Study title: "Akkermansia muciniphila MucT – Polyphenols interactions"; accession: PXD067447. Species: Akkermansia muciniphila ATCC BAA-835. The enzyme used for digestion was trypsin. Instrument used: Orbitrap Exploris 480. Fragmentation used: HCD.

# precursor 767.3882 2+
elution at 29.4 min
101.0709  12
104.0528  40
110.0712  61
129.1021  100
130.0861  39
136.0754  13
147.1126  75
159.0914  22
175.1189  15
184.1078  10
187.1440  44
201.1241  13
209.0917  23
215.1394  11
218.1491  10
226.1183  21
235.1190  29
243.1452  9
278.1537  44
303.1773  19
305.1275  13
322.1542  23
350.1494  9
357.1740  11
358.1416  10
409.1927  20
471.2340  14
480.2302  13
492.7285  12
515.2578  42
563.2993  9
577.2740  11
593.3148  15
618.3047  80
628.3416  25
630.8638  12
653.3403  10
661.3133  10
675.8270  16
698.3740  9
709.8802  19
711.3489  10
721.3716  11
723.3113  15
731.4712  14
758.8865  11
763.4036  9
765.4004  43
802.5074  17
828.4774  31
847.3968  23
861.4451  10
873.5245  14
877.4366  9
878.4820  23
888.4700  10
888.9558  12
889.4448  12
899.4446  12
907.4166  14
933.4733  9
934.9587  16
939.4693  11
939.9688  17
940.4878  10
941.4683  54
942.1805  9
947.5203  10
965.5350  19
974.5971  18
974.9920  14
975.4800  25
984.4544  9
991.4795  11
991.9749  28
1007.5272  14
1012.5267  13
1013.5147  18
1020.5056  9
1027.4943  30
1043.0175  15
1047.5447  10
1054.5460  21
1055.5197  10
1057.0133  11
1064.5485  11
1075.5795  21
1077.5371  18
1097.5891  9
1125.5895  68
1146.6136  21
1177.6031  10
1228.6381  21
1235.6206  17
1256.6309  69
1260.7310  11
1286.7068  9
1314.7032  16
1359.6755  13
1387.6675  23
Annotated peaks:
* 147.11 = y1
* 278.15 = y2
* 409.19 = y3
* 480.23 = y4
* 593.31 = y5
* 1177.60 = y10
* 653.34 = y11^2
* 709.88 = y12^2
* 357.17 = b3
* 941.47 = b8
* 471.23 = b8^2
* 1054.55 = b9
* 1125.59 = b10
* 563.30 = b10^2
* 1256.63 = b11
* 1387.67 = b12
* 129.10 = y1-H2O
* 130.09 = y1-NH3
* 975.48 = y8-H2O
* 201.12 = a2
* 1097.59 = a10
* 1228.64 = a11
* 1359.68 = a12
* 758.89 = precursor-NH3^2
* 101.07 = immonium Q
* 104.05 = immonium M
Top hit: DLQIAREDIAMMK
Confidence in the match: fairly confident, 90%
Alternative assignments: none
Mods: none | Formula: C64H112N18O21S2 | Calculated monoisotopic mass: 1532.7691 Da | Cleavages seen: 8 of 12 | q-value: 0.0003 | Organism: Akkermansia muciniphila | Order taken from the database: I4-D8
Apparently also in the isolation window: IADPMELHLPDAGR, charge 2, m/z 767.89; its peaks: y1 175.12, y3 303.18, y5 515.26, y6 628.34, y7 765.40, y8 878.48, y9 1007.53, y11 1235.62